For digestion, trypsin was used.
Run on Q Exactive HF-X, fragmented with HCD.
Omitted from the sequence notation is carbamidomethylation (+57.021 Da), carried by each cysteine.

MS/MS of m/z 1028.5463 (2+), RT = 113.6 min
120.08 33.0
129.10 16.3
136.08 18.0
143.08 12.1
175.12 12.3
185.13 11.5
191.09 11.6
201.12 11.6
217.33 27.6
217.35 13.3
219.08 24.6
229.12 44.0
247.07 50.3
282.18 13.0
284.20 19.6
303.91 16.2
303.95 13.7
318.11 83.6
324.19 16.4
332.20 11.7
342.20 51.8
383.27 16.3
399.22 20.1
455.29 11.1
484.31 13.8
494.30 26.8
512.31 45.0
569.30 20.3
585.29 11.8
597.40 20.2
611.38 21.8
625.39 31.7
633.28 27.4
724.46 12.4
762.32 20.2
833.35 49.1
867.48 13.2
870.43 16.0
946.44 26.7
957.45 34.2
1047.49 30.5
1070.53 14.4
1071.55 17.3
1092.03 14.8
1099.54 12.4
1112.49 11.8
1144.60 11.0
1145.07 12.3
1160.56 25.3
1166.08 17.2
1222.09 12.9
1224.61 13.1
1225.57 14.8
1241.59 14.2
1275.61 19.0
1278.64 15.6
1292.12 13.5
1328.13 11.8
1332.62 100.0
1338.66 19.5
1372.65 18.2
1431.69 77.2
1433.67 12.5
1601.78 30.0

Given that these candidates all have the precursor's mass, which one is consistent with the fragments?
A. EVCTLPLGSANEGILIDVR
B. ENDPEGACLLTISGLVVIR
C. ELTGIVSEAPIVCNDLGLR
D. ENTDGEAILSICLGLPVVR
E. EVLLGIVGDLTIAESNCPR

E. Ion matches (b and y): 3 for A, 1 for B, 1 for C, 1 for D and 17 for E.

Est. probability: 0.99
Fragment assignments:
| m/z | ion |
|---|---|
| 175.12 | y1+ |
| 633.28 | y5+ |
| 762.32 | y6+ |
| 833.35 | y7+ |
| 946.44 | y8+ |
| 1047.49 | y9+ |
| 1160.56 | y10+ |
| 1275.61 | y11+ |
| 1332.62 | y12+ |
| 1431.69 | y13+ |
| 1601.78 | y15+ |
| 229.12 | b2+ |
| 342.20 | b3+ |
| 455.29 | b4+ |
| 512.31 | b5+ |
| 625.39 | b6+ |
| 724.46 | b7+ |
| 324.19 | b3-H2O+ |
| 494.30 | b5-H2O+ |
| 201.12 | a2+ |
| 484.31 | a5+ |
| 597.40 | a6+ |
| 185.13 | int(IA) |
| 284.20 | int(LLG) |
| 383.27 | int(VLLG) |